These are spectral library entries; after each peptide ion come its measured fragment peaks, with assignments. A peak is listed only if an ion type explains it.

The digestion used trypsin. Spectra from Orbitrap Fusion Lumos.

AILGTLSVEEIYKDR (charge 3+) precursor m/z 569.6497
157.134 = 100.0 "a2"
175.119 = 21.3 "y1"
185.129 = 39.8 "b2"
254.150 = 20.3 "internal-LGT-18"
272.162 = 14.4 "internal-LGT"
581.304 = 26.4 "y4"
626.328 = 25.3 "y10^2+"
676.857 = 13.4 "y11^2+"
694.386 = 21.0 "y5"
696.362 = 14.1 "y12-18^2+"
705.368 = 37.3 "y12^2+"
761.909 = 28.0 "y13^2+"
823.432 = 32.6 "y6"
952.473 = 74.8 "y7"
1051.543 = 39.0 "y8"
1138.572 = 75.2 "y9"
1251.657 = 13.7 "y10"
Confidence: 0.99